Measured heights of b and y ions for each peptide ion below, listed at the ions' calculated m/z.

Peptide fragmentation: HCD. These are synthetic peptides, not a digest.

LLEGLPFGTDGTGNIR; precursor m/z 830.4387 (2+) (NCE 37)
175.119	12	y1
227.175	28	b2
288.203	4	y2
356.218	3	b3
402.246	1	y3
413.239	17	b4
459.267	4	y4
560.315	2	y5
567.781	7	y11^2+
617.337	74	y6
732.363	8	y7
833.411	5	y8
890.433	27	y9
1037.501	17	y10
1134.554	100	y11
1247.638	1	y12
1304.659	7	y13
1433.702	4	y14

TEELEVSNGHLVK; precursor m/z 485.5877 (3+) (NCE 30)
147.113	28	y1
231.098	83	b2
246.181	14	y2
334.198	3	y6^2+
359.265	8	y3
360.140	24	b3
377.714	16	y7^2+
427.248	15	y8^2+
473.224	6	b4
491.769	14	y9^2+
496.324	7	y4
548.311	15	y10^2+
553.346	13	y5
602.267	8	b5
612.833	9	y11^2+
667.389	28	y6
754.421	100	y7
853.489	50	y8
982.532	38	y9

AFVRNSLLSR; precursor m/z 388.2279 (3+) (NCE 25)
175.119	5	y1
188.121	1	y3^2+
219.113	7	b2
262.151	9	y2
338.182	2	b6^2+
375.235	36	y3
423.251	9	y7^2+
472.785	100	y8^2+
474.282	2	b4
488.319	4	y4
546.320	33	y9^2+
575.351	1	y5
588.325	2	b5
675.357	10	b6
689.394	3	y6
788.441	3	b7

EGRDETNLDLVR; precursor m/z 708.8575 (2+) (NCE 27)
175.119	42	y1
274.187	7	y2
343.172	9	b3
387.271	100	y3
458.199	13	b4
502.298	8	y4
515.725	12	b9^2+
572.267	4	b10^2+
587.242	11	b5
615.382	7	y5
615.826	5	y10^2+
644.336	94	y11^2+
729.425	10	y6
802.333	2	b7
830.473	21	y7
915.417	4	b8
959.516	13	y8
1030.444	84	b9
1074.543	16	y9
1143.528	13	b10
1242.596	20	b11

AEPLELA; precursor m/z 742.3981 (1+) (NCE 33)
201.087	25	b2
203.139	6	y2
298.140	37	b3
332.182	15	y3
411.224	26	b4
445.266	5	y4
540.266	43	b5
542.318	100	y5
653.350	12	b6